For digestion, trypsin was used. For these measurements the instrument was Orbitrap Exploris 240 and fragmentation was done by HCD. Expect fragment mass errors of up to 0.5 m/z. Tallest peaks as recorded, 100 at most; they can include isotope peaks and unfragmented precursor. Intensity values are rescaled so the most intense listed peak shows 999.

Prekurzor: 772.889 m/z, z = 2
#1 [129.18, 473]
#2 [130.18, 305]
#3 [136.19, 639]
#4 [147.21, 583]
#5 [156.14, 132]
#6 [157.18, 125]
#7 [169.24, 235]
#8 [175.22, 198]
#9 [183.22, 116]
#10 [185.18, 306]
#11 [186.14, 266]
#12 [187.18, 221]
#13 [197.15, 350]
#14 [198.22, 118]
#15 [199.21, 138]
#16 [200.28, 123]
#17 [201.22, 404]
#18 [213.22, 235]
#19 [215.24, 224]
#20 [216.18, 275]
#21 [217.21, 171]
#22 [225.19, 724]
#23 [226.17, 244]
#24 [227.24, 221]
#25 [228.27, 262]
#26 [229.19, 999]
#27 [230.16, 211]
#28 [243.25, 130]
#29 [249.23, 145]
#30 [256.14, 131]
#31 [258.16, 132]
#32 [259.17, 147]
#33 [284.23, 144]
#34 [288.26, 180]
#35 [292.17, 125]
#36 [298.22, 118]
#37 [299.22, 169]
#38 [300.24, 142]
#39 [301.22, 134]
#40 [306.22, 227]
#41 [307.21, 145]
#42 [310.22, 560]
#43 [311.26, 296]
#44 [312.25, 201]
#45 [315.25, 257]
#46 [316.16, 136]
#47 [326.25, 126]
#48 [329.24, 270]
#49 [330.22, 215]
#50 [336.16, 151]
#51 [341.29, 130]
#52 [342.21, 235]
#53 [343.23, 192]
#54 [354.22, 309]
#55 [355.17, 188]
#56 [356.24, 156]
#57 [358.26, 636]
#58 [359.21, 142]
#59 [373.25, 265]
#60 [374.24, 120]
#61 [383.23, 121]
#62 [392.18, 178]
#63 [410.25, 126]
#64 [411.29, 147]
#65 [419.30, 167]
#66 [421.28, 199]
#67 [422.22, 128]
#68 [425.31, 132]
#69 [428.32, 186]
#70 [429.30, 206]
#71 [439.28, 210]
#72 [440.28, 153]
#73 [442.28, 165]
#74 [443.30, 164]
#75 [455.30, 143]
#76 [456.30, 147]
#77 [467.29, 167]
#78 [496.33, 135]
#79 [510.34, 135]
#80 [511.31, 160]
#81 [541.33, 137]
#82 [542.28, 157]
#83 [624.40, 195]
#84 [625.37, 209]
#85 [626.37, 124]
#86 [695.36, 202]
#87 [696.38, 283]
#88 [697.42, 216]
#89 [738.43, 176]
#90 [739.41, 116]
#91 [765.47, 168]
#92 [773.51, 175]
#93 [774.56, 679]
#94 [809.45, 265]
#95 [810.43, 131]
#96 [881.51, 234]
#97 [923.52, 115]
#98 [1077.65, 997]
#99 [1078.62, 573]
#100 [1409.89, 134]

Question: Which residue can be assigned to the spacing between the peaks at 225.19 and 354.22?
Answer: Here the gap is 129.03, a match for glutamate (E) with its residue mass of 129.04.

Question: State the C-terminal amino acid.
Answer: It is lysine (K).

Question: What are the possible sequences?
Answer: HSEINNIINAEYK (confidence 99%)

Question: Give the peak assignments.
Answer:
mz,ion
225.19,b(2)
136.19,immonium Y
147.21,y(1)
1078.62,y(9)
310.22,y(2)
129.18,y(1)-H2O
197.15,a(2)
354.22,b(3)
439.28,y(3)
695.36,b(6)
421.28,y(3)-H2O
624.40,y(5)
467.29,b(4)
336.16,b(3)-H2O
510.34,y(4)
326.25,a(3)

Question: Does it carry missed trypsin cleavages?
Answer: None present.

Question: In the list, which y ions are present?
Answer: y1, y2, y3, y4, y5 and y9.

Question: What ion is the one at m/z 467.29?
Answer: m/z: 467.29 | Ion: b(4) | Description: the first 4 residues (HSEI), charge 1+

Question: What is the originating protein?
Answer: MICOS complex subunit MIC25 isoform X1 (551742, A0A7M7SRM2), residues 112 to 124.